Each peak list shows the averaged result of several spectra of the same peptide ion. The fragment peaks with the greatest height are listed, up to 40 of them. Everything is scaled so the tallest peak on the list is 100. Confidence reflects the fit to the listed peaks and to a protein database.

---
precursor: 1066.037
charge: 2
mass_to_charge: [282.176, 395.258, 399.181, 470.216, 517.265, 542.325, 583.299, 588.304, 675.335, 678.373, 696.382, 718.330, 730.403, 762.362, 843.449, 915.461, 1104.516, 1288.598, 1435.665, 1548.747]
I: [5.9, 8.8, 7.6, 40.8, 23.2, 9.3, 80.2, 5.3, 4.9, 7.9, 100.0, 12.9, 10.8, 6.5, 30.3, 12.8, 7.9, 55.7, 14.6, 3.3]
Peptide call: [+42.0106]-ATSPALLFPSPSSASSAPSSAR (99%)
Modified residues: acetylation on the N-terminus
Molecular formula: C92H147N25O33
Theoretical neutral mass: 2130.0593 Da
Share of listed intensity explained: 98%
Bonds covered: 11 of 21
Peak labels: 282.18 -> internal-PAL | 395.26 -> internal-PALL | 399.18 -> b4 | 470.22 -> b5 | 517.27 -> y5 | 542.33 -> internal-PALLF | 583.30 -> b6 | 588.30 -> y6 | 675.34 -> y7 | 678.37 -> b7-H2O | 696.38 -> b7 | 718.33 -> y15++ | 762.36 -> y8 | 843.45 -> b8 | 915.46 -> y19++ | 1104.52 -> y12 | 1288.60 -> y14 | 1435.67 -> y15 | 1548.75 -> y16

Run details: organism=Zea mays. Dissociation method: CID.